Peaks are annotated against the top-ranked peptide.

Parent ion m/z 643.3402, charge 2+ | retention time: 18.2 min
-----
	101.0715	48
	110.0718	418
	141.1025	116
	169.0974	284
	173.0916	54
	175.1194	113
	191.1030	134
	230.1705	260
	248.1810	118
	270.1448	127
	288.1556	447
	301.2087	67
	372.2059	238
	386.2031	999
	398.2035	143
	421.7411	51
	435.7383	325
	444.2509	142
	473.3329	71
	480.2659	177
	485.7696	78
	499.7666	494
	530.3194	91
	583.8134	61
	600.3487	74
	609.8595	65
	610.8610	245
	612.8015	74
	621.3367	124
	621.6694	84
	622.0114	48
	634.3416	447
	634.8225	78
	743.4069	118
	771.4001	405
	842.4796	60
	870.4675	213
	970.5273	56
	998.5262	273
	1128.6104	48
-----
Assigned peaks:
  101.0715 Q immonium
  110.0718 H immonium
  141.1025 internal PA-CO
  169.0974 internal PA
  173.0916 y2-H2O
  191.1030 y2
  230.1705 tag ion
  270.1448 y3-H2O
  288.1556 y3
  386.2031 b5^2
  398.2035 y4-H2O
  435.7383 b6^2
  480.2659 b2
  499.7666 b7^2
  583.8134 b9^2
  634.3416 b4
  634.8225 p-NH3^2
  743.4069 a5
  771.4001 b5
  870.4675 b6
  970.5273 a7
  998.5262 b7
Sequences that fit:
1. (+229.16)-SYPGHVQPAT | 99%
PTMs: a TMT 6/10/11-plex tag on the N-terminus
Elemental formula: C55[13C]4H89N14[15N]O17
Bond coverage: 7 of 9
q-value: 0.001
Neutral mass: 1284.666 Da
Order not fixed by the main ion series: S1-Y2, P3-G4

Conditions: In terms of species, the sample is from Rattus norvegicus. Recorded for this sample: material: adenohypophysis; multiplexed conditions: negative control and GnRH (gonadorelin) treated. The sample was digested using trypsin. For these measurements the instrument was Q Exactive HF and fragmentation was done by HCD.